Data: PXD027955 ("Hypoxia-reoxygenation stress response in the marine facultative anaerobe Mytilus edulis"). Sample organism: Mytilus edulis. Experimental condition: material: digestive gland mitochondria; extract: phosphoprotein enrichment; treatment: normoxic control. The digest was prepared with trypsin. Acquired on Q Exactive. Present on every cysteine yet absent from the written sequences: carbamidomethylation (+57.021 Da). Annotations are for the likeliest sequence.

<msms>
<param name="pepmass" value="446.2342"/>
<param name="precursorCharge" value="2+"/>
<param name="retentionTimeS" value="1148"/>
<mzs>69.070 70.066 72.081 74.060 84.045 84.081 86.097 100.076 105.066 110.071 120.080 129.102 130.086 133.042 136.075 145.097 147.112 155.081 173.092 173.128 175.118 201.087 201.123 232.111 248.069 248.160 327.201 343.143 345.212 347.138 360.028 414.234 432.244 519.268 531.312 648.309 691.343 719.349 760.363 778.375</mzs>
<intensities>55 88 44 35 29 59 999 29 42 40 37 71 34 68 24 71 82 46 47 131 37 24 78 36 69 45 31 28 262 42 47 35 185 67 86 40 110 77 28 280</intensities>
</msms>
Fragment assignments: y1 147.112, y2 248.160, y3 345.212, y4 432.244, y5 531.312, y6 691.343, y7 778.375, b2 201.123, y1-H2O 129.102, y1-NH3 130.086, y3-H2O 327.201, y4-H2O 414.234, y7-H2O 760.363, b3-H2O 343.143, a2 173.128, SC internal 248.069, SCV internal 347.138, Imm-P 70.066, Imm-V 72.081, Imm-T 74.060, Imm-K-NH3 84.081, Imm-L/I 86.097, Imm-C(cam) 133.042
Peptide call: ISCVSPTK (confidence 99%)
Modifications: only the fixed ones
Calculated mass: 890.4532 Da
Share of listed intensity explained: 79%
Bond coverage: 7 of 7
Protein match: Uncharacterized protein (MEDL_53270, A0A8S3UF80)
Location: 163-170
Observed mass: 890.454 Da
Order not shown by the fragments: none